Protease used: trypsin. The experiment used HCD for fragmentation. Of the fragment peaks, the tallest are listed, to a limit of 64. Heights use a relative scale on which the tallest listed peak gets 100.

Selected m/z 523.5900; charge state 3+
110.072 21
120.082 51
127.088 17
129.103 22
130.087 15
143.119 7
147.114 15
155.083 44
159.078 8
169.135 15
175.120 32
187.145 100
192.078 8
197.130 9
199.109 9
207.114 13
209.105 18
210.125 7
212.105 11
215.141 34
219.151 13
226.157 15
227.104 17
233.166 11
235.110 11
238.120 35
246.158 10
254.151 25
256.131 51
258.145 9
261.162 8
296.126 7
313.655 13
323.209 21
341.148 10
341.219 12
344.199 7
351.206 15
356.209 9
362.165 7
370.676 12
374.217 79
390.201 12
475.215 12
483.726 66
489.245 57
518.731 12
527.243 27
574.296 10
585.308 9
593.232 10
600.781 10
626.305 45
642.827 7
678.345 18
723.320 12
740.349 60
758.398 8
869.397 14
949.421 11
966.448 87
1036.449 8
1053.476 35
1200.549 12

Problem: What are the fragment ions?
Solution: 175.120 is y1; 246.158 is y2; 374.217 is y3; 489.245 is y4; 626.305 is y5; 313.655 is y5(2+); 740.349 is y6; 370.676 is y6(2+); 869.397 is y7; 966.448 is y8; 483.726 is y8(2+); 1053.476 is y9; 527.243 is y9(2+); 1200.549 is y10; 600.781 is y10(2+); 155.083 is b2; 256.131 is b3; 356.209 is y3-18; 723.320 is y6-17; 362.165 is y6-17(2+); 949.421 is y8-17; 475.215 is y8-17(2+); 1036.449 is y9-17; 518.731 is y9-17(2+); 238.120 is b3-18; 351.206 is b4-18; 585.308 is b6-18; 127.088 is a2; 159.078 is int GT; 187.145 is int TL-28; 197.130 is int TL-18; 199.109 is int PE-28; 207.114 is int FS-28; 215.141 is int TL; 227.104 is int PE; 233.166 is int LF-28; 235.110 is int FS; 261.162 is int LF; 341.148 is int PEN; 593.232 is int PENHD; 110.072 is H immonium; 120.082 is F immonium

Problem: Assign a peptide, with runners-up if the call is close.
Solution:
#1 PGTLFSPENHDQAR (99%)